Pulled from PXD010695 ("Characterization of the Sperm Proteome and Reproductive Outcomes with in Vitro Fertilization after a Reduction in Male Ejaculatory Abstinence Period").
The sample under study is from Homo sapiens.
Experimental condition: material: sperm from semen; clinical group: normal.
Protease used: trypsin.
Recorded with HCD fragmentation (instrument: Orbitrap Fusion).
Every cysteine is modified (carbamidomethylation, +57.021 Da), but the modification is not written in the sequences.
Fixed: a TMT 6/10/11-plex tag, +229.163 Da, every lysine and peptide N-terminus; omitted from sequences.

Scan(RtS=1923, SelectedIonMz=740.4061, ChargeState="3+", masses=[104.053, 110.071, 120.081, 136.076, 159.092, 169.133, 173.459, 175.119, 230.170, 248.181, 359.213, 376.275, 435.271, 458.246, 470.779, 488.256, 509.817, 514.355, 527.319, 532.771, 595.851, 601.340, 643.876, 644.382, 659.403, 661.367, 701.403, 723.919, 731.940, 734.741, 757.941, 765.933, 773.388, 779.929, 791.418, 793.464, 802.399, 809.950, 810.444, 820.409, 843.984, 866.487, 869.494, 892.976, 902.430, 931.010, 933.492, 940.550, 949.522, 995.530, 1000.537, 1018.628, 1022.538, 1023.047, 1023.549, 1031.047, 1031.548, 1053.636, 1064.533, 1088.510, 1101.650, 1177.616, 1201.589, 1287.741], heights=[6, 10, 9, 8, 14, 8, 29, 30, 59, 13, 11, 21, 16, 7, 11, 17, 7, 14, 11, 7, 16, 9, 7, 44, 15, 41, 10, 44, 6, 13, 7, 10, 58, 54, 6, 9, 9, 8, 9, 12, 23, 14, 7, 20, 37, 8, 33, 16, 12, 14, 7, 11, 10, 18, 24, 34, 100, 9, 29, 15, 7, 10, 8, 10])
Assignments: y1+ +R at 175.119 | y3+ +LF at 435.271 | y5+ +PE at 661.367 | y6+ +K at 1018.628 | y6++ at 509.817 | y8++ +WL at 659.403 | y9++ +E at 723.919 | y11++ +GD at 809.950 | y12++ +L at 866.487 | y13++ +E at 931.010 | b1+ +E at 359.213 | b2+ +E at 488.256 | b3+ +L at 601.340 | b5+ +GD at 773.388 | b6+ +E at 902.430 | b7+ +W at 1088.510 | b8+ +L at 1201.589 | b9++ +K at 779.929 | b11++ +PE at 892.976 | b12++ +L at 949.522 | b13++ +F at 1023.047 | immonium F at 120.081 | immonium W at 159.092 | cleaved tag at 230.170 | y11++ iso1 at 810.444 | b13++ iso1 at 1023.549
Call: EELGDEWLKPELFR (near certain, 99%)
PTMs: only the fixed ones; Elemental formula: C97[13C]8H161N21[15N]2O29; Calculated monoisotopic mass: 2218.2040 Da; Explained intensity: 49%; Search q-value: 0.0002; From protein: Deoxyribose-phosphate aldolase (DERA, Q9Y315); Position in protein: 274-287; Observed mass: 2218.196 Da